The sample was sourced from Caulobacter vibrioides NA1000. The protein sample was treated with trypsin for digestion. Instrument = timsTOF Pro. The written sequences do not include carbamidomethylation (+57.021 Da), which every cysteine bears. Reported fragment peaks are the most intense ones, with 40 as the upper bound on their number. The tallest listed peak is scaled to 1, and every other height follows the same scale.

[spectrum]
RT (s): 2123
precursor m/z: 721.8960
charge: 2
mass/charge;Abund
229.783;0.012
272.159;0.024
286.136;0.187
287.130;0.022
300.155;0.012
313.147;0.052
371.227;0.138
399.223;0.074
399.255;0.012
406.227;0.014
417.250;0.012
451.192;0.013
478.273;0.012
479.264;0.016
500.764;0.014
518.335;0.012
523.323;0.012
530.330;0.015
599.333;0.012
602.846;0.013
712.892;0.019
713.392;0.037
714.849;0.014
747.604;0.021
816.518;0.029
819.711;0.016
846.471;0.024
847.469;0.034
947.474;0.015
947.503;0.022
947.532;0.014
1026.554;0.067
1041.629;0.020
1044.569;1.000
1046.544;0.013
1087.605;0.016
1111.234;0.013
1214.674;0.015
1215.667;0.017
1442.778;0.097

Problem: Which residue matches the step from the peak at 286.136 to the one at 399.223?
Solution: Difference 113.087, in line with leucine or isoleucine (L/I) (residue mass 113.084).

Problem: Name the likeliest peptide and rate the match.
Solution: VEGLPTNTTLLER
Est. probability: 99%

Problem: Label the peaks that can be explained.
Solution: y3 = 417.250 | y4 = 530.330 | y7 = 846.471 | y8 = 947.503 | y9 = 1044.569 | y11 = 1214.674 | b3 = 286.136 | b4 = 399.223 | b10 = 1026.554 | y2-NH3 = 287.130 | y11-NH3++ = 599.333 | b5-H2O = 478.273 | a4 = 371.227 | p-H2O++ = 712.892 | p-NH3++ = 713.392 | p = 1442.778 | internal EGL = 300.155 | y11 isotope = 1215.667

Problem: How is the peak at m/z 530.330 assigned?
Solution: Assignment for m/z 530.330: y4, i.e. the last 4 residues (LLER), charge 1+.

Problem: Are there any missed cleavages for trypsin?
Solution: None present.

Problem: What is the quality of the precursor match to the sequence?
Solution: Taking 721.8961 as the calculated m/z, the error equals -0.1 ppm.